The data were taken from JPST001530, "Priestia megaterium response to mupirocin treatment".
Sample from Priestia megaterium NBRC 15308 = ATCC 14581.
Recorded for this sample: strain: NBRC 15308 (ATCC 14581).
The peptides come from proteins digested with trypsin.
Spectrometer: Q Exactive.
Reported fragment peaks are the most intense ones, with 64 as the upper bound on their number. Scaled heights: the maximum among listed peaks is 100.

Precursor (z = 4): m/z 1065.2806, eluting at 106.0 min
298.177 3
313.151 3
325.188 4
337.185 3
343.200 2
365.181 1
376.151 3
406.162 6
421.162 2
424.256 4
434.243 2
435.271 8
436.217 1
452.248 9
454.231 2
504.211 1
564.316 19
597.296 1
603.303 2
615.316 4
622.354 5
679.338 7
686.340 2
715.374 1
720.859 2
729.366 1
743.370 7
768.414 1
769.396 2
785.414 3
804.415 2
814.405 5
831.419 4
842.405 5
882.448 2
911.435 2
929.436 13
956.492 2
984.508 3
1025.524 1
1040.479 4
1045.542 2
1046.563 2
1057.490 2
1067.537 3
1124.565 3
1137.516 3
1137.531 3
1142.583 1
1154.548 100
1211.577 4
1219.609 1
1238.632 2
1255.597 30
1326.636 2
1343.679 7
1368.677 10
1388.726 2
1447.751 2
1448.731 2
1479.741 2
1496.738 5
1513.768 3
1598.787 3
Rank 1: VAPSGPIYQAGTLSGNPLAMTAGYETLTQLTPQSYDEFIR
Probability correct: 90%
Formula: C190H293N47O62S | Monoisotopic mass: 4257.0940 Da | Matched intensity: 73% | Bond coverage: 15 of 39 | Taxon: Priestia megaterium | Measured neutral mass: 4257.093 Da
Fragment assignments: PQS internal (313.151); NPL internal (325.188); b4-H2O (337.185); LTQ internal (343.200); y3 (435.271); PSGPI internal (452.248); y4 (564.316); PSGPIY internal (615.316); b7 (622.354); y5 (679.338); b8 (785.414); y6 (842.405); y7-H2O (911.435); y7 (929.436); b10 (984.508); y8-NH3 (1040.479); y8 (1057.490); b12-H2O (1124.565); y9-NH3 (1137.516); b12 (1142.583); y9 (1154.548); b13-NH3 (1238.632); y10 (1255.597); y11 (1368.677); y12 (1496.738); b16 (1513.768)